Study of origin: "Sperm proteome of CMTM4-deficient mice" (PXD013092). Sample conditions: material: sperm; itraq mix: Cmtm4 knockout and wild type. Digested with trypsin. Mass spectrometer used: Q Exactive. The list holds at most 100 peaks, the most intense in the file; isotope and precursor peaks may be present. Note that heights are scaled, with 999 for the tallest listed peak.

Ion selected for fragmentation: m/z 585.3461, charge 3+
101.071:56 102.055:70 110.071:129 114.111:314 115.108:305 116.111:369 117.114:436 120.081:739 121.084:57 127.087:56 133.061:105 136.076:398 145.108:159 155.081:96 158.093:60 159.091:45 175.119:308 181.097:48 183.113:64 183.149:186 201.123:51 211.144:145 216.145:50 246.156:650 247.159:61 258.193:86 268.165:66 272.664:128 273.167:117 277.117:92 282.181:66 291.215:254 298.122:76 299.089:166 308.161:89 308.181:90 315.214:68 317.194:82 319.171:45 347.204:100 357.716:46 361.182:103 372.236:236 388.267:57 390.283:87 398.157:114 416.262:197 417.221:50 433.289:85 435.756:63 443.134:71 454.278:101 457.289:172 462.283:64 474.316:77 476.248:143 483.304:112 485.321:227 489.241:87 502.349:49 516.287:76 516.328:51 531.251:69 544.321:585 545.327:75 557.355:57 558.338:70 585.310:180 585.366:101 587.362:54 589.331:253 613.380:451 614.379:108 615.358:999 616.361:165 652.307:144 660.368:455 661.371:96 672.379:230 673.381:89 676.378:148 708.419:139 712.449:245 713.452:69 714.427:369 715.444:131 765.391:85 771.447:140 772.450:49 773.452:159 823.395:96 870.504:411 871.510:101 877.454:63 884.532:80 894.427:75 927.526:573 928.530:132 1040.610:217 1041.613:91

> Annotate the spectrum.
- 175.119: y1
- 246.156: y2
- 347.204: y3
- 476.248: y4
- 589.331: y5
- 660.368: y6
- 773.452: y7
- 870.504: y8
- 435.756: y8^2
- 927.526: y9
- 1040.610: y10
- 216.145: b1
- 317.194: b2
- 416.262: b3
- 544.321: b4
- 615.358: b5
- 714.427: b6
- 884.532: b8
- 158.093: y1-NH3
- 388.267: a3
- 516.328: a4
- 587.362: a5
- 127.087: internal GP-CO
- 155.081: internal GP
- 183.113: internal TV-H2O
- 183.149: internal PL-CO
- 201.123: internal TV
- 211.144: internal PL
- 268.165: internal LGP
- 282.181: internal PLA
- 101.071: imm. Q
- 102.055: imm. E
- 145.108: whole tag
- 114.111: tag reporter
- 115.108: tag reporter
- 116.111: tag reporter
- 117.114: tag reporter
- 247.159: y2 iso1
- 545.327: b4 iso1
- 616.361: b5 iso1
- 661.371: y6 iso1
- 871.510: y8 iso1
- 928.530: y9 iso1
- 1041.613: y10 iso1

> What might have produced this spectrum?
(itraq4)-ATVQAVLGPLALETAR
Probability correct: 99%
Lower-ranked matches: none